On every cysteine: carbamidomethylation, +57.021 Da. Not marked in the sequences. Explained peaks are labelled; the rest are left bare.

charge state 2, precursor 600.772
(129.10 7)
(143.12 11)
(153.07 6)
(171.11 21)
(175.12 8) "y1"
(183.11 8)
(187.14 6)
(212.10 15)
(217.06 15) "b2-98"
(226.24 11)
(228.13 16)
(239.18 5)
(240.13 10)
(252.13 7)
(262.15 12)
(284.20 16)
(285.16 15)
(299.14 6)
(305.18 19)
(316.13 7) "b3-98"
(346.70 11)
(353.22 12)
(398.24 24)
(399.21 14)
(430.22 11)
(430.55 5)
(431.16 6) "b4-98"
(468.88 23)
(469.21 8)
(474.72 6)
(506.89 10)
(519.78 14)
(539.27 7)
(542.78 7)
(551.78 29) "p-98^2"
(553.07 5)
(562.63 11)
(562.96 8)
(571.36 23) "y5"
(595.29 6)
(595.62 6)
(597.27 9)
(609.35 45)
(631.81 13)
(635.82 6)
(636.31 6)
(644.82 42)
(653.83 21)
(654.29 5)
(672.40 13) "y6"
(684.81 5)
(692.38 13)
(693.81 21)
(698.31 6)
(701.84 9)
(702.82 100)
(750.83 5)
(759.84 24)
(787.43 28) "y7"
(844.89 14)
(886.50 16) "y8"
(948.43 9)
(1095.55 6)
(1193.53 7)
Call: S[+79.9663]M[+15.9949]VDTPLSVR
P(correct): 0.99
PTMs: phosphorylation on S1 and oxidation on M2; Formula: C46H82N13O20PS; Theoretical neutral mass: 1199.5257 Da; Matched intensity: 16%; Bonds covered: 5 of 9; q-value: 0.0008; Residues whose order the peaks leave open: S1-M2, P6-V9

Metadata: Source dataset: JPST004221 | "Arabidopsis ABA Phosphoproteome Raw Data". The biological material was derived from Arabidopsis thaliana. Recorded for this sample: strain: Col-0; genotype: wild type; material: root; treatment: abscisic acid (ABA); dose: 50 µM; time: 0 min; extract: phosphopeptide enrichment (HAMMOC). Proteins were subjected to digestion with trypsin. Fragment spectra were generated by HCD and measured on Q Exactive.